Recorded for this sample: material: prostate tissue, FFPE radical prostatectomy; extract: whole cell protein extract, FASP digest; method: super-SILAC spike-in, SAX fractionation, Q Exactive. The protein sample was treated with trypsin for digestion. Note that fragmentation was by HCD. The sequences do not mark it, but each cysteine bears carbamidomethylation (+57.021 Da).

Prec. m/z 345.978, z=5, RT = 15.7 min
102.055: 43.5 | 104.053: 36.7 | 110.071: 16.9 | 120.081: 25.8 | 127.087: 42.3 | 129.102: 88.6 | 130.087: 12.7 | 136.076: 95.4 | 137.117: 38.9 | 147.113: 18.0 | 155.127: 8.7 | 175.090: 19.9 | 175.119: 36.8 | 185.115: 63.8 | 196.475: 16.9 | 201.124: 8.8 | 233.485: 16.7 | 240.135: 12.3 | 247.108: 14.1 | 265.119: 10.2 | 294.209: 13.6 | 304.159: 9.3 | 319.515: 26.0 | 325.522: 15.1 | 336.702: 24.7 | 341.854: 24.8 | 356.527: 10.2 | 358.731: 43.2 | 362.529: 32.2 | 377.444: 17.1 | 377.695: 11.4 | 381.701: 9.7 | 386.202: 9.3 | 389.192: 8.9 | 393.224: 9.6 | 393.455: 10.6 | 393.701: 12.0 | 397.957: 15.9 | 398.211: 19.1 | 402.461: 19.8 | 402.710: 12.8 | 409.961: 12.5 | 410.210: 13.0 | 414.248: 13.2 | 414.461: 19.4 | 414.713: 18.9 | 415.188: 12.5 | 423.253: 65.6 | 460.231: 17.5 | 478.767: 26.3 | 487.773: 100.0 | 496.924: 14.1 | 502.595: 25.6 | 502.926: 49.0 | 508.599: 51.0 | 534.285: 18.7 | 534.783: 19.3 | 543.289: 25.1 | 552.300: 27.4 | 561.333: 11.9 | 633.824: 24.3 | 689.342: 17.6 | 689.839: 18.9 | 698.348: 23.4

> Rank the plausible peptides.
AMKEYEEEERKKR [high]

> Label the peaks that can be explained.
102.055 = imm(E), 104.053 = imm(M), 136.076 = imm(Y), 175.090 = a2, 175.119 = y1, 196.475 = y4³⁺, 294.209 = y4²⁺, 325.522 = y7³⁺, 358.731 = y5²⁺, 414.248 = y6-H2O²⁺, 423.253 = y6²⁺, 478.767 = y7-H2O²⁺, 487.773 = y7²⁺, 508.599 = y11³⁺, 543.289 = y8-H2O²⁺, 552.300 = y8²⁺, 633.824 = y9²⁺, 689.342 = y10-H2O²⁺, 689.839 = y10-NH3²⁺, 698.348 = y10²⁺